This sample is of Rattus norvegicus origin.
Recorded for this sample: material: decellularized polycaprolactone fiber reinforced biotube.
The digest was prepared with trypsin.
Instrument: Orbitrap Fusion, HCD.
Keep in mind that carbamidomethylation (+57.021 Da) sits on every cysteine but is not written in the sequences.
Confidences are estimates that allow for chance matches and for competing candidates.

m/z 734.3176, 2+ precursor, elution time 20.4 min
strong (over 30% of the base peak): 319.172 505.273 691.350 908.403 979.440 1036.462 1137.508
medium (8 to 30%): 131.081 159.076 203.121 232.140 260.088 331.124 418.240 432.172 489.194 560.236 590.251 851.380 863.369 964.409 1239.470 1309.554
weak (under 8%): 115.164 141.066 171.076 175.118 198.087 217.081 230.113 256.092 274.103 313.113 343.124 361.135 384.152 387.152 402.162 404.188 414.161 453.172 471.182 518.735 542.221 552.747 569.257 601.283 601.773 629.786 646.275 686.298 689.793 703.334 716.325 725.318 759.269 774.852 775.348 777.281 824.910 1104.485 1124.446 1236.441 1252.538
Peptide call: ASGDTGAGCWSVSGR
How sure: 0.99
Formula: C58H90N20O23S | Calculated monoisotopic mass: 1466.6208 Da | Mass error: -0.1 ppm | Share of listed intensity explained: 78% | Bond coverage: 13 of 14 | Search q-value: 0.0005 | Protein: Tripeptidyl-peptidase 1 (Tpp1, Q9EQV6) | Position in protein: 357-371 | Neutral mass: 1466.621 Da | Termini: one end was not made by the enzyme
Peak annotations: a2 at 131.081, b2-18 at 141.066, b2 at 159.076, y1 at 175.118, b3-18 at 198.087, int. DT at 217.081, int. TGA at 230.113, y2 at 232.140, int. GDT-18 at 256.092, int. SGD at 260.088, int. GDT at 274.103, b4-18 at 313.113, y3 at 319.172, b4 at 331.124, int. SGDT at 361.135, b5-18 at 414.161, y4 at 418.240, b5 at 432.172, b6-18 at 471.182, b6 at 489.194, y5 at 505.273, y10(2+) at 518.735, b7-18 at 542.221, y11(2+) at 569.257, y13-18(2+) at 646.275, y14-18(2+) at 689.793, y6 at 691.350, precursor-18(2+) at 725.318, b9-18 at 759.269, b9 at 777.281, y7 at 851.380, y8 at 908.403, y9 at 979.440, y10 at 1036.462, y11 at 1137.508, y12 at 1252.538, y13 at 1309.554